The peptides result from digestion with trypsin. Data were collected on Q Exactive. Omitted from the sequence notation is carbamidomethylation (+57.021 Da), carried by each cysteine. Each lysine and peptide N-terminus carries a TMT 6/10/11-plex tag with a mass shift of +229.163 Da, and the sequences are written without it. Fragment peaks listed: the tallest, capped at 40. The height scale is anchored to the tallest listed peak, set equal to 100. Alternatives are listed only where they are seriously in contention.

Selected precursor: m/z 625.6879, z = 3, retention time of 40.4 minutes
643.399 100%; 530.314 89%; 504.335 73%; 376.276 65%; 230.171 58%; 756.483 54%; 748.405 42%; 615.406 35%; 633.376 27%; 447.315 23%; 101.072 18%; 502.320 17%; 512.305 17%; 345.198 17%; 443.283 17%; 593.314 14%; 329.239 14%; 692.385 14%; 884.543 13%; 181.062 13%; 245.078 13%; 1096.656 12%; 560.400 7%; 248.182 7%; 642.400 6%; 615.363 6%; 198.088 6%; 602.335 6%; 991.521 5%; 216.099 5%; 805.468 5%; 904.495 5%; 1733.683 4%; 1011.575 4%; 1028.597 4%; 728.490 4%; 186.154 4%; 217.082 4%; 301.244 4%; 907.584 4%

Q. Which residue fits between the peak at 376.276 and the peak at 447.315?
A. Peak-to-peak difference 71.039; matches alanine (A), residue mass 71.037.

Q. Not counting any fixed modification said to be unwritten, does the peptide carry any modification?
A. None to report.

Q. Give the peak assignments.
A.
ion	m/z
y1	376.276
y2	447.315
y3	504.335
y4	633.376
y5	748.405
y7	904.495
y8	991.521
b1	329.239
b2	443.283
b3	530.314
b4	643.399
b5	756.483
b6	884.543
b8	1028.597
y4-H2O	615.363
b3-H2O	512.305
b8-NH3	1011.575
a1	301.244
a3	502.320
a4	615.406
a5	728.490
internal QS-H2O	198.088
internal QS	216.099
internal DE-CO	217.082
internal DE	245.078
imm. Q	101.072
whole tag	230.171

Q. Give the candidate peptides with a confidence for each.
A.
* VNSLIQSGVDEGAK (secure)
Likely interfering peptide: DFTVIAK, charge 2, m/z 626.39; its peaks: y3 560.400, b3 593.314, b4 692.385, b5 805.468, y6 907.584